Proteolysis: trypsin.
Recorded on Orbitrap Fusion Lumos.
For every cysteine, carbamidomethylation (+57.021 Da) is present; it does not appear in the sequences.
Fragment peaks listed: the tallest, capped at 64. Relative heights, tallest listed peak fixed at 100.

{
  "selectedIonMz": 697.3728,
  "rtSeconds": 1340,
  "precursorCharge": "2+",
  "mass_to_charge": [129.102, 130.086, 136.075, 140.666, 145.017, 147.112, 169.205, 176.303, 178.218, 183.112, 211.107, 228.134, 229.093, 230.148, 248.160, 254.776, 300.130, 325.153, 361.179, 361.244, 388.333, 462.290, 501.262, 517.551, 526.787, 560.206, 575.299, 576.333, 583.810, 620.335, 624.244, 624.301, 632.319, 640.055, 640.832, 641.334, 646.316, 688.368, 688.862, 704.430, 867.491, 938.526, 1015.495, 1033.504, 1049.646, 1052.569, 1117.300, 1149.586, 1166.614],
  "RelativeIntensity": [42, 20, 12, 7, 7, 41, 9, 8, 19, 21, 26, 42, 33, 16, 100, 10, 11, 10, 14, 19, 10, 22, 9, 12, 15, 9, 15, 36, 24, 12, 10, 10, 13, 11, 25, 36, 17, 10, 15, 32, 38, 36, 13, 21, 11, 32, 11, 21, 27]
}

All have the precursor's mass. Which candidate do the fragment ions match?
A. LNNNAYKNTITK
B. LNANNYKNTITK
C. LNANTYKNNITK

A, that is, LNNNAYKNTITK. How many b and y ions does each candidate match? 15 for A, 12 for B and 8 for C.

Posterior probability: 99%
Fragment annotation: y1 = 147.112; y2 = 248.160; y3 = 361.244; y4 = 462.290; y5 = 576.333; y6 = 704.430; y7 = 867.491; y8 = 938.526; y9 = 1052.569; y9^2 = 526.787; y10 = 1166.614; y10^2 = 583.810; y11^2 = 640.832; b2 = 228.134; b9 = 1033.504; y1-H2O = 129.102; y1-NH3 = 130.086; y2-H2O = 230.148; y10-NH3 = 1149.586; y10-NH3^2 = 575.299; y11-NH3^2 = 632.319; b2-NH3 = 211.107; b3-NH3 = 325.153; b9-H2O = 1015.495; precursor-H2O^2 = 688.368; precursor-NH3^2 = 688.862; internal NN = 229.093; internal NNA = 300.130; Y immonium = 136.075; y11^2 M+1 = 641.334